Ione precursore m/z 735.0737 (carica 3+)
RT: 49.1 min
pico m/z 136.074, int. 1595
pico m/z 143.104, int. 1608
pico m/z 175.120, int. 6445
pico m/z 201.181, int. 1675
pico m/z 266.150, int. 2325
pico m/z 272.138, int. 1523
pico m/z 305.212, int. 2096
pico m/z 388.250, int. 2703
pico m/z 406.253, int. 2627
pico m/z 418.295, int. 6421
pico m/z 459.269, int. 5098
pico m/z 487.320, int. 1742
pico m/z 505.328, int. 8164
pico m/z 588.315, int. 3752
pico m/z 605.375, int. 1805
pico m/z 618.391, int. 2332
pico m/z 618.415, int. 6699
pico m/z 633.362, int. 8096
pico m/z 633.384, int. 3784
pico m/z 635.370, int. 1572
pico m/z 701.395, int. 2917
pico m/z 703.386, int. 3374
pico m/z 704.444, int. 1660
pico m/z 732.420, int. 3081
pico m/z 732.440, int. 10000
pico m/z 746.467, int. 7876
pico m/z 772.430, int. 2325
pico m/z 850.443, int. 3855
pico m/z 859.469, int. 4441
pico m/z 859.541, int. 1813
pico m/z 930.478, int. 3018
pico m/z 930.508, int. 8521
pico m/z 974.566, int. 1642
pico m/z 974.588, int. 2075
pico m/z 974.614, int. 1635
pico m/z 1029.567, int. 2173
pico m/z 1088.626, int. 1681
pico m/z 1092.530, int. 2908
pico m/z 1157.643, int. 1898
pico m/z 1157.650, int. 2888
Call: [+304.2054]-LSGPPDASGAVFVLGGEGLR, very likely
PTMs: an iTRAQ 8-plex tag on the N-terminus | Molecular formula: C91[13C]7H159N26[15N]O30 | Calculated monoisotopic mass: 2202.1951 Da | Share of listed intensity explained: 33% | Bonds covered: 7 of 19 | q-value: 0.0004 | Source protein: Chronophin (Pdxp, P60487) | Position in protein: 100-119 | Taxon: Mus musculus | Neutral mass: 2202.199 Da
Annotation:
175.120 → y1 +R
266.150 → y5²⁺
588.315 → y6 +G
701.395 → y7 +L
418.295 → b1 +[+304.2054]-L
505.328 → b2 +S
1029.567 → b8
930.508 → y9-NH3
1157.643 → y12-NH3
487.320 → b2-H2O
305.212 → cleaved tag
Likely also present: [+304.2054]-TVLQIDNSVASALEGINR (3+, m/z 735.41): y4 459.269, b3 618.415, y7 772.430, y8 859.469, b6 974.588, b7 1088.626

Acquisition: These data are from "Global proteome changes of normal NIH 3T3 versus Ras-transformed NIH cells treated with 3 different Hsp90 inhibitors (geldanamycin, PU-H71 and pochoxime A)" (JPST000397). The sample was prepared from Mus musculus. Recorded for this sample: material: cultured fibroblast cells; time: 24 h treatment; medium: DMEM with 10% fetal bovine serum; mixed in run: normal NIH-3T3 and Ras-transformed NIH-3T3 cells treated with vehicle (DMSO), geldanamycin, PU-H71 or pochoxime A. Proteins were digested with trypsin. Acquisition instrument: TripleTOF 5600.